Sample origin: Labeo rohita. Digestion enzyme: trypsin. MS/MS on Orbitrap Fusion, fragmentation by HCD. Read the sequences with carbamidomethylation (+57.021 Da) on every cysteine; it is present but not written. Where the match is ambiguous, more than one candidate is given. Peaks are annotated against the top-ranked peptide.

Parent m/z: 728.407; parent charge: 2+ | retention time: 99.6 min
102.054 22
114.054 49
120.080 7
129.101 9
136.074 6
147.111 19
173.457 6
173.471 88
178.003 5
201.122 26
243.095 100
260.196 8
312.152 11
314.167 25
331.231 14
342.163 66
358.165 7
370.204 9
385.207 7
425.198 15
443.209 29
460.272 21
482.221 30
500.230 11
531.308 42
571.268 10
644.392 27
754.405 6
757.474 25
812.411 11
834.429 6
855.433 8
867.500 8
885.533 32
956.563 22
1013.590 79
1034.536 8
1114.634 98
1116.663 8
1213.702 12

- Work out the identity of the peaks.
  imm. E: 102.054
b1: 114.054
y1-H2O: 129.101
y1: 147.111
internal VT: 201.122
b2: 243.095
y2: 260.196
a3: 314.167
y3: 331.231
b3: 342.163
internal GAQL: 370.204
internal IAEA: 385.207
b4-H2O: 425.198
b4: 443.209
y4: 460.272
b5-H2O: 482.221
b5: 500.230
y5: 531.308
b6: 571.268
y6: 644.392
y7: 757.474
b8: 812.411
y8: 885.533
y9: 956.563
y10: 1013.590
y11: 1114.634
y12: 1213.702

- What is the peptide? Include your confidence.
  (ac)-AEVTGAQLIAEALK (almost certain)

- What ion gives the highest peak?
  The signal at m/z 243.095 is annotated b2: the first 2 residues (AE), charge 1+.

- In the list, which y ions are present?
  y1, y2, y3, y4, y5, y6, y7, y8, y9, y10, y11 and y12.

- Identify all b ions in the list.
  b1, b2, b3, b4, b5, b6 and b8.

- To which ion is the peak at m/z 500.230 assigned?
  The ion b5 accounts for m/z 500.230: the first 5 residues (AEVTG), charge 1+.